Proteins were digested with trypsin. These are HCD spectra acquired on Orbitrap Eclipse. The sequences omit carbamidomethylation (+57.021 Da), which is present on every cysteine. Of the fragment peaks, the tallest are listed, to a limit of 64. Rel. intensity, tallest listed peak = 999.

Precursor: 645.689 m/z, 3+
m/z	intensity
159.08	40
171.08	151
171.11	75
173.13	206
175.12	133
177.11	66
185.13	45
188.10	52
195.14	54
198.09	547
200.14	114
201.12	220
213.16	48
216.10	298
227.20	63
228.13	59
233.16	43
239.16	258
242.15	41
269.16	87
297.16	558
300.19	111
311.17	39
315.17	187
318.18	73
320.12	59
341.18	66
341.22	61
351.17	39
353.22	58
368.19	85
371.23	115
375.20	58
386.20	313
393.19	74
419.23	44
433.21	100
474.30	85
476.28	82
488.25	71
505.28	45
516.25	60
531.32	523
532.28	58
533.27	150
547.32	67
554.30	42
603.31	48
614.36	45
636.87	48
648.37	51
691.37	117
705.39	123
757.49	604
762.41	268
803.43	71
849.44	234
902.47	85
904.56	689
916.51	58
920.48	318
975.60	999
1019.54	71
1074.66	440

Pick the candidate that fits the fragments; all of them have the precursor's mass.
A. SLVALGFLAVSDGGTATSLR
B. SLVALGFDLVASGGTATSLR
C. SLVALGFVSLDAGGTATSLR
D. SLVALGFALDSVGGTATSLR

Choice B, SLVALGFDLVASGGTATSLR. b and y ions that find a matching peak: 10 for A, 14 for B, 9 for C and 10 for D.

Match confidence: 99%
Fragment annotation:
a2: 173.13
y1: 175.12
int. ASG-H2O: 198.09
b2: 201.12
int. ASG: 216.10
int. ALG: 242.15
b3: 300.19
int. VASG: 315.17
int. LGF: 318.18
int. GFD: 320.12
int. VALG: 341.22
b4-H2O: 353.22
b4: 371.23
int. LGFD: 433.21
y4: 476.28
y5: 547.32
y6: 648.37
y7: 705.39
y8: 762.41
b8: 803.43
y9: 849.44
y10-H2O: 902.47
b9: 916.51
y10: 920.48
y11: 1019.54